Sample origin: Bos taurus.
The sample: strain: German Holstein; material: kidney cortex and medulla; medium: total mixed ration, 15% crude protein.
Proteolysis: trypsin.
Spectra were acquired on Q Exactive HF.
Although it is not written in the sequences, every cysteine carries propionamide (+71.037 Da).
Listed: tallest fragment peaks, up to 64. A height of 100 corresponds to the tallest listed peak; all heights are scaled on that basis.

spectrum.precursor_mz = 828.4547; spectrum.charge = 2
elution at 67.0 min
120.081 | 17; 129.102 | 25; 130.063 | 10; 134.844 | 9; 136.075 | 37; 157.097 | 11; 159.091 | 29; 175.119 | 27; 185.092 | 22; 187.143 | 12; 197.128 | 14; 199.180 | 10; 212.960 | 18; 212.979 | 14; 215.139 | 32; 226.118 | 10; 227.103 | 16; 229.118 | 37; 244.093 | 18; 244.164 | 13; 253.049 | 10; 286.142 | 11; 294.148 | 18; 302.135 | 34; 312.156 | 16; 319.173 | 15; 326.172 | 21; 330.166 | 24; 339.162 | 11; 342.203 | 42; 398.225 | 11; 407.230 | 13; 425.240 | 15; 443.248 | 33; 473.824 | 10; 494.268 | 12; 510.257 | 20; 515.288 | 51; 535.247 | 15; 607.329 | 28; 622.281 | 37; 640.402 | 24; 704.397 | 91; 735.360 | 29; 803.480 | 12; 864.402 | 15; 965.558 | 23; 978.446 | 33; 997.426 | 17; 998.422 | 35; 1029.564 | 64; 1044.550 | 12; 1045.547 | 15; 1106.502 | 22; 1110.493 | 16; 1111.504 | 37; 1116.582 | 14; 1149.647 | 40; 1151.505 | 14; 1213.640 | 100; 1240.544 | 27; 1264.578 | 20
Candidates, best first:
1. LDLTPSPEVPLSIM[Oxidation]K | 0.90
Theoretical neutral mass: 1654.8852 Da | Matched intensity: 48% | Bond coverage: 10 of 14 | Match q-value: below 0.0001 | From protein: Legumain (LGMN, Q95M12) | Species: Bos taurus | Order not fixed by the main ion series: L1-D2, P7-E8, P10-L11, M14-K15
Peak annotations:
120.081 | 17 unknown; 129.102 | 25 y1-H2O; 130.063 | 10 unknown; 134.844 | 9 unknown; 136.075 | 37 unknown; 157.097 | 11 unknown; 159.091 | 29 unknown; 175.119 | 27 unknown; 185.092 | 22 unknown; 187.143 | 12 unknown; 197.128 | 14 unknown; 199.180 | 10 unknown; 212.960 | 18 unknown; 212.979 | 14 unknown; 215.139 | 32 unknown; 226.118 | 10 unknown; 227.103 | 16 unknown; 229.118 | 37 b2; 244.093 | 18 unknown; 244.164 | 13 unknown; 253.049 | 10 unknown; 286.142 | 11 int. TPS; 294.148 | 18 y2; 302.135 | 34 unknown; 312.156 | 16 int. DLT-H2O; 319.173 | 15 unknown; 326.172 | 21 int. PEV; 330.166 | 24 int. DLT; 339.162 | 11 unknown; 342.203 | 42 b3; 398.225 | 11 unknown; 407.230 | 13 y3; 425.240 | 15 b4-H2O; 443.248 | 33 b4; 473.824 | 10 unknown; 494.268 | 12 y4; 510.257 | 20 int. PSPEV; 515.288 | 51 y9++; 535.247 | 15 unknown; 607.329 | 28 y11++; 622.281 | 37 unknown; 640.402 | 24 y6-CH4SO; 704.397 | 91 y6; 735.360 | 29 unknown; 803.480 | 12 y7; 864.402 | 15 unknown; 965.558 | 23 unknown; 978.446 | 33 unknown; 997.426 | 17 unknown; 998.422 | 35 unknown; 1029.564 | 64 y9; 1044.550 | 12 unknown; 1045.547 | 15 unknown; 1106.502 | 22 unknown; 1110.493 | 16 unknown; 1111.504 | 37 unknown; 1116.582 | 14 y10; 1149.647 | 40 y11-CH4SO; 1151.505 | 14 unknown; 1213.640 | 100 y11; 1240.544 | 27 unknown; 1264.578 | 20 unknown
Looks chimeric with: YGFTHLSTDELLQNELSSESGR, charge 3, m/z 828.39; its peaks: y1 175.119, y3 319.173, y5 535.247, y6 622.281, y7 735.360, y8 864.402, y9 978.446, y10 1106.502, b10 1151.505, b11 1264.578